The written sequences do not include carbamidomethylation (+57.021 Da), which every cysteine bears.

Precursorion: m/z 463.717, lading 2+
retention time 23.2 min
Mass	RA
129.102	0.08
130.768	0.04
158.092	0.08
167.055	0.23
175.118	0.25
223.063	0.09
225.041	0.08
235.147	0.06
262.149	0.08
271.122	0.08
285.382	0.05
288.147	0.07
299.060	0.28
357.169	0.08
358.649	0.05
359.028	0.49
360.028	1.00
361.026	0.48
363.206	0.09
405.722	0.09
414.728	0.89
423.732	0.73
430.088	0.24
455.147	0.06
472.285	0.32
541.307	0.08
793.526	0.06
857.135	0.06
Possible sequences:
* MRS[+79.9663]PISR: very strong, 99%
PTMs: phosphorylation on S3 | Chemical formula: C34H64N13O13PS | Calculated mass: 925.4205 Da | Bonds covered: 4 of 6 | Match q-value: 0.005 | Protein match: E3 ubiquitin-protein ligase RBBP6 (RBBP6, Q7Z6E9) | Species: Homo sapiens | Termini: one end was not made by the enzyme
Ion assignments:
y1 +R	175.118
y2 +S	262.149
y4 +PI	472.285
b2 +MR	288.147
b3 +S[+79.9663]	455.147
y1-NH3	158.092
y5-H3PO4	541.307
b2-NH3	271.122
b3-H3PO4	357.169
precursor-H3PO4++	414.728

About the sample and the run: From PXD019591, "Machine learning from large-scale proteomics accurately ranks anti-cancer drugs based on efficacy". Organism: Homo sapiens. Digested with trypsin. MS2 spectra: HCD, acquired on Q Exactive Plus.